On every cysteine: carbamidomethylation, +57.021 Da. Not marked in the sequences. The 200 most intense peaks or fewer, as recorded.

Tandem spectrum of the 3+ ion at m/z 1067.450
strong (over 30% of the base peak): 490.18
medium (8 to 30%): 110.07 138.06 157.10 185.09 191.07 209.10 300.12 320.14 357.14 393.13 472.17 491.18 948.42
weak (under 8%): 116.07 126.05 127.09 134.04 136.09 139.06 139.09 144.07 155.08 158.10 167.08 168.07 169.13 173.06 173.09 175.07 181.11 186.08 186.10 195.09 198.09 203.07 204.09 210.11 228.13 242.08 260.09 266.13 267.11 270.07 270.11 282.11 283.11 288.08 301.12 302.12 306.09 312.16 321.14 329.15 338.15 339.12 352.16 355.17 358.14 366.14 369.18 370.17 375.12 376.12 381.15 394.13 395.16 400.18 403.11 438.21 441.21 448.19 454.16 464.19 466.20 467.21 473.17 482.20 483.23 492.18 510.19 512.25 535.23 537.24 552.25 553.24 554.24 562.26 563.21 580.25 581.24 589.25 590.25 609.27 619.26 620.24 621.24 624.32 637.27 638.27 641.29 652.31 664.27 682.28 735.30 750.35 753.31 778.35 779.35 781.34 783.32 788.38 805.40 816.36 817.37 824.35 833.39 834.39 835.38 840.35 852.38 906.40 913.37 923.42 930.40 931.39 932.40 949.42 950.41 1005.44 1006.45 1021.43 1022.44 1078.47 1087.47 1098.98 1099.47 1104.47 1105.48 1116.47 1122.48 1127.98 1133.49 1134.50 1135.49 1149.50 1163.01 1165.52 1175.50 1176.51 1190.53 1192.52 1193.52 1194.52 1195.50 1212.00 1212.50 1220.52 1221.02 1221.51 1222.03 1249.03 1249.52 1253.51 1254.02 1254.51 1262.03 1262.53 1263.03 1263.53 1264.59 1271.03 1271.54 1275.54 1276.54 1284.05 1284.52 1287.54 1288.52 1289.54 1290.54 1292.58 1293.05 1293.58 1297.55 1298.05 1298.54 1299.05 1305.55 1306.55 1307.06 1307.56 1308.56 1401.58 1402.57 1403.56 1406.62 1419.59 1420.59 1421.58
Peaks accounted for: 110.07 [immonium H], 127.09 [int(GP-CO)], 134.04 [y1], 155.08 [int(GP)], 157.10 [int(PS-CO)], 158.10 [int(PS-CO) iso1], 167.08 [int(PS-H2O)], 173.06 [y2-H2O], 173.09 [int(TA)], 175.07 [int(SD-CO)], 181.11 [a2], 185.09 [int(PS)], 186.10 [int(PS) iso1], 191.07 [y2], 195.09 [int(HG)], 203.07 [int(SD)], 209.10 [b2], 242.08 [int(SDG-H2O)], 260.09 [int(SDG)], 266.13 [int(HGA)], 267.11 [int(EH)], 282.11 [int(PSD-H2O)], 283.11 [int(PSD-H2O) iso1], 288.08 [y3-H2O], 300.12 [int(PSD)], 301.12 [int(PSD) iso1], 306.09 [y3], 312.16 [int(PVD)], 320.14 [b3-H2O], 321.14 [b3-H2O iso1], 329.15 [int(AEQ)], 338.15 [b3], 357.14 [int(PSDG)], 358.14 [int(PSDG) iso1], 369.18 [int(GPVD)], 370.17 [int(PGSQ)], 375.12 [y4-H2O], 376.12 [y4-H2O iso1], 381.15 [int(HGAD)], 393.13 [y4], 394.13 [y4 iso1], 400.18 [int(VDGQ)], 438.21 [a4], 441.21 [int(PGSQA)], 448.19 [b4-H2O], 466.20 [b4], 467.21 [b4 iso1], 472.17 [y5-H2O], 473.17 [y5-H2O iso1], 490.18 [y5], 491.18 [y5 iso1], 492.18 [y5 iso2], 512.25 [int(PGSQAA)], 552.25 [a5], 580.25 [b5], 581.24 [b5 iso1], 589.25 [y6], 590.25 [y6 iso1], 609.27 [a6], 619.26 [b6-H2O], 620.24 [b6-NH3], 621.24 [b6-NH3 iso1], 637.27 [b6], 638.27 [b6 iso1], 805.40 [a8], 816.36 [b8-NH3], 817.37 [b8-NH3 iso1], 833.39 [b8], 834.39 [b8 iso1], 930.40 [b19^2], 931.39 [b9-NH3], 932.40 [b9-NH3 iso1], 948.42 [b9], 949.42 [b9 iso1], 1005.44 [b10], 1006.45 [b10 iso1], 1021.43 [b21-H2O^2], 1098.98 [b22^2], 1116.47 [b11-NH3], 1133.49 [b11], 1134.50 [b11 iso1], 1163.01 [b24^2], 1212.00 [b25-NH3^2], 1212.50 [b25-NH3^2 iso1], 1220.52 [b25^2], 1221.02 [b25^2 iso1], 1262.03 [b26-H2O^2], 1262.53 [b26-H2O^2 iso1], 1263.03 [b26-H2O^2 iso2], 1263.53 [b26-H2O^2 iso3], 1271.03 [b26^2], 1271.54 [b26^2 iso1], 1287.54 [b13-H2O], 1288.52 [b13-NH3], 1297.55 [b27-H2O^2], 1298.05 [b27-H2O^2 iso1], 1305.55 [b13], 1306.55 [b27^2], 1307.06 [b27^2 iso1], 1307.56 [b27^2 iso2], 1401.58 [b14-H2O], 1402.57 [b14-NH3], 1403.56 [b14-NH3 iso1], 1419.59 [b14], 1420.59 [b14 iso1], 1421.58 [b14 iso2]
Shortlist:
1. HAEQNGPVDGQGDNPGSQAAEHGADTAVPSDGD 99%
PTMs: none
Chemical formula: C127H190N42O56
Monoisotopic mass: 3199.3311 Da
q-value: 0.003
From protein: Heat shock 70 kDa protein 4 (Hspa4, Q61316)
Location: 800-832
Organism: Mus musculus
Precursor neutral mass: 3199.328 Da
Residues the ladder does not order: H1-A2, P7-V8, G12-D13, P15-A19, A20-H22, G23-A24

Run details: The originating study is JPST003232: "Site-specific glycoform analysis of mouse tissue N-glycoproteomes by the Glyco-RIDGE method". This sample is of Mus musculus origin. The peptides result from digestion with trypsin. Source instrument: LTQ Orbitrap Velos.